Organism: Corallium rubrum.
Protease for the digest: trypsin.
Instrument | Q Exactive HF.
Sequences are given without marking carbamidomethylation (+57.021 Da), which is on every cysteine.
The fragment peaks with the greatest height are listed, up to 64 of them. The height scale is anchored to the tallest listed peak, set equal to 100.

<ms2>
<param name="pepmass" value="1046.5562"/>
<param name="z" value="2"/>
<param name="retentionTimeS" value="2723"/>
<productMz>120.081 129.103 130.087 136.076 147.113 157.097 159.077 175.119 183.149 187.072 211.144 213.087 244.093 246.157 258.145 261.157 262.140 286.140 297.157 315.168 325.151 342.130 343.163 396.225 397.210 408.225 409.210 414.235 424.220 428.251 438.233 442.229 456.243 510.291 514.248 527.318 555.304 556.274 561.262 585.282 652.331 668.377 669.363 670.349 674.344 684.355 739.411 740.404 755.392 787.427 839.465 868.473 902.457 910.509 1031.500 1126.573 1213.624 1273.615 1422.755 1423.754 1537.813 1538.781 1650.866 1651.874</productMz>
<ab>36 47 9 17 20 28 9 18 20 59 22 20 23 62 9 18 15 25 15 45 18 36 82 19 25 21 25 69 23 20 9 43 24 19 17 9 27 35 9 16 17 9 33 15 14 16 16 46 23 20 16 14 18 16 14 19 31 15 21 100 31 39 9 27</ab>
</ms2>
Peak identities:
| m/z | ion |
|---|---|
| 120.081 | imm. F |
| 129.103 | a2 |
| 130.087 | y1-NH3 |
| 147.113 | y1 |
| 157.097 | b2 |
| 159.077 | int. GQ[+0.9840]-CO |
| 183.149 | int. PL-CO |
| 187.072 | int. GQ[+0.9840] |
| 211.144 | int. PL |
| 244.093 | int. GQ[+0.9840]G |
| 258.145 | a3 |
| 262.140 | y2 |
| 286.140 | b3 |
| 315.168 | a4 |
| 325.151 | b4-H2O |
| 343.163 | b4 |
| 409.210 | y3 |
| 414.235 | a5 |
| 424.220 | b5-H2O |
| 442.229 | b5 |
| 514.248 | int. PLSSE |
| 527.318 | a6 |
| 555.304 | b6 |
| 556.274 | y4 |
| 652.331 | b7-NH3 |
| 669.363 | b7 |
| 740.404 | y6 |
| 839.465 | y7 |
| 910.509 | y8 |
| 1126.573 | y10 |
| 1213.624 | y11 |
| 1423.754 | b15 |
| 1537.813 | y14 |
| 1650.866 | y15 |
Best hit: VGQ[+0.9840]GVINPLSSEAVALFFN[+0.9840]K
Estimated confidence: 99%
Modified residues: deamidation on Q3 and deamidation on N19 | Elemental formula: C96H150N22O30 | Precursor neutral mass: 2091.098 Da | Residues whose order the peaks leave open: V1-G2, P8-L9, S11-E12